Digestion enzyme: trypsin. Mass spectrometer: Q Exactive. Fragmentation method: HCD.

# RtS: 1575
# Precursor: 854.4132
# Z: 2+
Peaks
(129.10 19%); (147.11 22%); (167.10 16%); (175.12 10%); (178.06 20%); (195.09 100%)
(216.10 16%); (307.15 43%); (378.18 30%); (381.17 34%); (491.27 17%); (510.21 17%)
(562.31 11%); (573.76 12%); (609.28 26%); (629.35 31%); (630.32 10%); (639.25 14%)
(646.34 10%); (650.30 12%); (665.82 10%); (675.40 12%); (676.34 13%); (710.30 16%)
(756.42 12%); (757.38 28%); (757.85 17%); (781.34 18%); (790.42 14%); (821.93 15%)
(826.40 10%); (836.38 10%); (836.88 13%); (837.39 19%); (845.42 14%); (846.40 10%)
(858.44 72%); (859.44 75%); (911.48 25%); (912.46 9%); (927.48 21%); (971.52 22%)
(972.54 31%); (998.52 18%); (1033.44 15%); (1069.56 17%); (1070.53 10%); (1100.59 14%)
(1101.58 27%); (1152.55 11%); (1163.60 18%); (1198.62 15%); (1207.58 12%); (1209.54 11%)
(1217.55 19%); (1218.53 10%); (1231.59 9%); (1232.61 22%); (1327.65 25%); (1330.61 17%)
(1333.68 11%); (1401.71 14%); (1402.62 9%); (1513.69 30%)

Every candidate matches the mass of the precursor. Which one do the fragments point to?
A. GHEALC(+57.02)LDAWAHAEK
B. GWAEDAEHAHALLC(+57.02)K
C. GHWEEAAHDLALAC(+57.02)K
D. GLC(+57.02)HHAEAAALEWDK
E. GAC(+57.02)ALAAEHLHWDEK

C

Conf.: secure
Peak identities: 195.09 b2, 307.15 y2, 381.17 b3, 378.18 y3, 757.38 y13++, 609.28 b11++, 1327.65 y12, 147.11 y1, 927.48 y8, 129.10 y1-H2O, 1217.55 b11, 998.52 y9, 781.34 b7, 1069.56 y10, 510.21 b4, 491.27 y4, 167.10 a2, 710.30 b6, 639.25 b5, 790.42 y7, 573.76 b10++, 562.31 y5, 665.82 b12++